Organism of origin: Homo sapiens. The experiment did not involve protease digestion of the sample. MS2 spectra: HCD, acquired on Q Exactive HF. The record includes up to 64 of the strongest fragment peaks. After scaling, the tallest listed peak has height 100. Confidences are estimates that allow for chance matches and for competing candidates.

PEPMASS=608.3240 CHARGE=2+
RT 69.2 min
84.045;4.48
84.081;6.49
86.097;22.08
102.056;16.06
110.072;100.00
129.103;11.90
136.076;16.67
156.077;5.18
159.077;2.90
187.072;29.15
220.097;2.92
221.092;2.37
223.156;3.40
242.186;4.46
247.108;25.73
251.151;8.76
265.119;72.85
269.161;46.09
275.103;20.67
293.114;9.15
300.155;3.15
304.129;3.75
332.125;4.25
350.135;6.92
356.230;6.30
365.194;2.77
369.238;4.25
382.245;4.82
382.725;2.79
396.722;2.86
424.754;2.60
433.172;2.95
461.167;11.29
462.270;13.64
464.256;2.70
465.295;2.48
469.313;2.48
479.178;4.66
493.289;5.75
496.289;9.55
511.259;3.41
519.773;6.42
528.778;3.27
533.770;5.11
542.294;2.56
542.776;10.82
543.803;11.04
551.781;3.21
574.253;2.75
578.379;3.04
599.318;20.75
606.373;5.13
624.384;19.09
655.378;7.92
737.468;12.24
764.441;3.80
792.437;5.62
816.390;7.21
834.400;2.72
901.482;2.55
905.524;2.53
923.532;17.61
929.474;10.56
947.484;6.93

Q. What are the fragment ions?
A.
* 269.161 = y2 +HL
* 382.245 = y3 +I
* 496.289 = y4 +N
* 624.384 = y5 +K
* 737.468 = y6 +I
* 369.238 = y6++
* 923.532 = y8 +GE
* 462.270 = y8++
* 543.803 = y9++ +Y
* 293.114 = b2 +EY
* 350.135 = b3 +G
* 479.178 = b4 +E
* 834.400 = b7 +IKN
* 947.484 = b8 +I
* 542.776 = b9++ +H
* 251.151 = y2-H2O
* 424.754 = y7-H2O++
* 905.524 = y8-H2O
* 275.103 = b2-H2O
* 332.125 = b3-H2O
* 461.167 = b4-H2O
* 574.253 = b5-H2O
* 816.390 = b7-H2O
* 929.474 = b8-H2O
* 533.770 = b9-H2O++
* 102.056 = a1
* 265.119 = a2
* 599.318 = prec-H2O++
* 159.077 = internal-GE-CO
* 187.072 = internal-GE
* 221.092 = internal-YG
* 242.186 = internal-IK
* 300.155 = internal-GEI
* 356.230 = internal-IKN
* 365.194 = internal-NIH
* 469.313 = internal-IKNI
* 493.289 = internal-KNIH
* 84.045 = E-H2O immonium
* 84.081 = K-NH3 immonium
* 86.097 = L/I immonium
* 110.072 = H immonium
* 136.076 = Y immonium

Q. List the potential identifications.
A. EYGEIKNIHL [very high]

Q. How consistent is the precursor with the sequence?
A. The theoretical m/z is 608.3220, which gives an error of +3.2 ppm.

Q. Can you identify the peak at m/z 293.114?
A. At m/z 293.114: b2, corresponding to the first 2 residues (EY), charge 1+.

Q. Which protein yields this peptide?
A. RNA-binding protein 8A (RBM8A, Q9Y5S9), residues 95 to 104.

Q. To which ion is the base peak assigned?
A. Ion: H immonium. m/z: 110.072. Corresponds to the immonium ion of histidine.